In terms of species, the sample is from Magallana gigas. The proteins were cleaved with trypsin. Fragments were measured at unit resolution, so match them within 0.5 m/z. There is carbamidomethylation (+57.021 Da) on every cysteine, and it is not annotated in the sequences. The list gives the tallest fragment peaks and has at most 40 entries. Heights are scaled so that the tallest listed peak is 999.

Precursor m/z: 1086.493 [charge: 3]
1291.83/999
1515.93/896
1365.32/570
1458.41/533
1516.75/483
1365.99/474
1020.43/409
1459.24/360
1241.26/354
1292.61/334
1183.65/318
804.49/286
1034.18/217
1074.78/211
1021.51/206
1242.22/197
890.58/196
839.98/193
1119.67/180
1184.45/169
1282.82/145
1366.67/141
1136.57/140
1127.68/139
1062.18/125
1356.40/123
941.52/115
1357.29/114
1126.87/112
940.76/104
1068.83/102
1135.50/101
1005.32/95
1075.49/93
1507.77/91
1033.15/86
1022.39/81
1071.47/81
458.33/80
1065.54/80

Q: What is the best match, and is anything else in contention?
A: VQDWFTDNENQTTASEQKDPSASDTTLTK
Assignment confidence: 99%
Runners-up: none in contention

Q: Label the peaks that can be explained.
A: 1020.43 -> y10; 804.49 -> y15++; 839.98 -> y16++; 890.58 -> y17++; 940.76 -> y18++; 1005.32 -> y19++; 1126.87 -> y21++; 1183.65 -> y22++; 1241.26 -> y23++; 1291.83 -> y24++; 1365.32 -> y25++; 1458.41 -> y26++; 1515.93 -> y27++; 1119.67 -> b19++; 1282.82 -> y24-H2O++; 1062.18 -> y20++ or b18++; 1135.50 -> y11 or b9; 1021.51 -> y10 isotope